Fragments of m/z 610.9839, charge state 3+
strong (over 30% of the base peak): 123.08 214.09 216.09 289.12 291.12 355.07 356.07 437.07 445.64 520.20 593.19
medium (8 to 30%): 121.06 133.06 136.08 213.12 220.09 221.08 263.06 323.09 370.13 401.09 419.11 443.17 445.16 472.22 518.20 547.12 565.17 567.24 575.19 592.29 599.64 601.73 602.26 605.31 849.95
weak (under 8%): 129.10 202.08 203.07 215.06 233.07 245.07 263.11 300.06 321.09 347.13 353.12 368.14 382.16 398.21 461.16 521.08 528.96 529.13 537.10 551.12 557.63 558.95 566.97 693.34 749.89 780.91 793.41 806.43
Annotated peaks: y1 133.06, y2 220.09, y13(2+) 780.91, y14(3+) 558.95, b8(2+) 472.22, b12(2+) 693.34, b13(2+) 749.89, b14(2+) 806.43, b15(2+) 849.95, y2-18 202.08, y2-17 203.07, a2 129.10, p-17(3+) 605.31, immonium Y 136.08
Peptide: GVNHEKYDNSLKIISN
Match probability: 90%
Runners-up: none close
Modifications: none | Elemental formula: C79H127N23O27 | Calculated monoisotopic mass: 1829.9272 Da | Matched intensity: 13% | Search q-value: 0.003 | Source protein: Glyceraldehyde-3-phosphate dehydrogenase (GAPDH, P04406) | Protein positions: 134-149 | Taxon: Homo sapiens | Residues whose order the peaks leave open: G1-V2, H4-D8, N9-K12

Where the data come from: Species of origin: Homo sapiens. Experimental condition: strain: A375; material: melanoma cells; genotype: wild type; extract: MHC class I immunopeptides (mild acid elution); method: Orbitrap Astral, data dependent acquisition. There was no protease digestion in this experiment. Fragmentation by HCD.